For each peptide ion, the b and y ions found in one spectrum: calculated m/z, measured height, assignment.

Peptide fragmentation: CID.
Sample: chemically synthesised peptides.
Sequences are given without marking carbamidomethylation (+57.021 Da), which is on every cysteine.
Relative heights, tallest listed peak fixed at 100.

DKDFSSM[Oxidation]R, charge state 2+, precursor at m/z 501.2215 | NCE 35
175.119:10 y1
244.129:20 b2
297.132:1 b5++
322.147:4 y5++
322.154:4 y2
340.648:1 b6++
359.156:30 b3
379.661:4 y6++
409.186:12 y3
414.166:4 b7++
443.708:62 y7++
496.218:28 y4
506.225:1 b4
643.287:58 y5
680.289:1 b6
758.314:100 y6
827.324:5 b7
886.409:1 y7

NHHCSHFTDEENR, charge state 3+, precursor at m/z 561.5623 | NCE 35
175.119:1 y1
252.109:20 b2
275.103:1 b4++
289.162:11 y2
382.164:1 y6++
387.148:8 b6++
389.168:3 b3
418.204:3 y3
460.683:9 b7++
511.206:7 b8++
524.228:13 y8++
547.247:25 y4
549.199:12 b4
568.720:4 b9++
633.241:6 b10++
636.231:3 b5
647.759:16 y10++
662.274:11 y5
697.763:7 b11++
716.289:100 y11++
754.784:1 b12++
763.322:22 y6
773.290:4 b6
784.818:1 y12++
910.390:10 y7
920.358:1 b7
1021.406:1 b8
1047.449:1 y8
1134.481:1 y9

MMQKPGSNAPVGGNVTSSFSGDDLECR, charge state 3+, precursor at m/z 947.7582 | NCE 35
289.142:1 y4++
335.150:10 y2
391.147:10 b3
404.169:2 y6++
437.699:2 b8++
464.192:12 y3
473.218:3 b9++
476.195:2 y8++
519.242:10 b4
549.730:4 y9++
571.278:4 b11++
577.276:20 y4
593.246:1 y10++
599.789:1 b12++
616.295:6 b5
628.300:3 b13++
636.762:11 y11++
673.316:5 b6
685.321:11 b14++
687.286:15 y12++
692.303:33 y5
736.820:9 y13++
760.348:5 b7
807.330:13 y6
822.352:13 y15++
828.895:17 b17++
850.863:34 y16++
864.352:100 y7
872.411:18 b18++
874.391:13 b8
900.397:5 y17++
951.384:9 y8
984.442:18 y19++
989.461:3 b20++
1041.463:1 y20++
1042.481:5 b10
1084.979:1 y21++
1098.452:76 y9
1132.999:4 b23++
1141.549:11 b11
1162.016:67 y23++
1185.484:41 y10
1226.064:21 y24++
1254.062:4 b25++
1255.592:8 b13
1272.516:61 y11
1334.078:5 b26++
1355.613:14 y26++
1369.635:2 b14
1373.564:81 y12
1468.703:6 b15
1472.632:9 y13
1569.751:1 b16
1586.675:2 y14
1643.697:2 y15
1656.783:1 b17
1700.718:9 y16
1743.815:1 b18
1896.839:1 y18

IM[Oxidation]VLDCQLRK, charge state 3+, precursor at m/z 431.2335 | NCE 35
147.113:1 y1
152.111:1 y2++
261.127:7 b2
303.214:1 y2
352.697:25 y5++
360.195:3 b3
410.211:35 y6++
416.298:6 y3
466.753:14 y7++
473.279:1 b4
516.287:100 y8++
544.357:1 y4
588.306:6 b5
589.805:28 y9++
704.387:1 y5
748.337:1 b6
819.414:1 y6
876.395:1 b7
932.498:1 y7

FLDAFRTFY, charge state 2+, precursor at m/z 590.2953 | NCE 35
182.081:8 y1
261.160:26 b2
329.150:6 y2
367.187:1 y5++
376.187:19 b3
426.224:1 b7++
430.197:3 y3
447.224:12 b4
460.219:1 y7++
499.758:30 b8++
516.761:1 y8++
586.298:3 y4
733.367:29 y5
750.393:11 b6
804.404:20 y6
851.441:11 b7
919.431:100 y7
998.509:34 b8
1032.515:3 y8

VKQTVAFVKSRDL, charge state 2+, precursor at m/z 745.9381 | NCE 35
228.171:4 b2
247.129:1 y2
314.195:1 b6++
356.229:9 b3
359.216:2 y6++
403.230:5 y3
432.751:2 y7++
437.263:1 b8++
457.277:6 b4
468.269:8 y8++
490.262:26 y4
501.311:7 b9++
556.345:22 b5
568.327:5 y10++
618.357:37 y5
622.877:38 b11++
627.382:12 b6
632.356:55 y11++
680.391:77 b12++
696.404:26 y12++
717.425:34 y6
774.451:12 b7
864.494:37 y7
873.519:21 b8
935.531:100 y8
1001.614:9 b9
1034.599:29 y9
1088.646:1 b10
1135.647:35 y10
1263.706:22 y11

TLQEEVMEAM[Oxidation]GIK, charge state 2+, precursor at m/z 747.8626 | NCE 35
215.139:1 b2
260.197:1 y2
317.218:14 y3
343.198:5 b3
398.191:1 y7++
464.254:20 y4
472.240:11 b4
512.246:2 y9++
535.291:39 y5
576.767:3 y10++
601.283:26 b5
640.797:100 y11++
664.333:63 y6
700.351:37 b6
795.374:96 y7
831.392:25 b7
894.442:56 y8
960.434:22 b8
1023.485:32 y9
1031.471:19 b9
1152.527:43 y10
1178.507:24 b10
1235.528:5 b11
1280.586:12 y11
1348.612:81 b12

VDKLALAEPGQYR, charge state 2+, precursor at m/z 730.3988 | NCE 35
215.103:1 b2
338.182:3 y2
343.198:5 b3
356.224:1 b7++
375.182:1 y6++
456.282:23 b4
466.241:2 y3
467.243:1 y8++
469.271:1 b9++
502.762:1 y9++
523.262:3 y4
527.319:22 b5
559.304:1 y10++
620.315:100 y5
623.351:37 y11++
640.403:44 b6
643.343:1 b12++
680.865:4 y12++
711.440:41 b7
749.358:53 y6
820.395:81 y7
840.483:53 b8
933.479:52 y8
937.535:1 b9
994.557:1 b10
1004.516:61 y9
1117.600:21 y10
1122.615:4 b11
1245.695:1 y11
1285.679:2 b12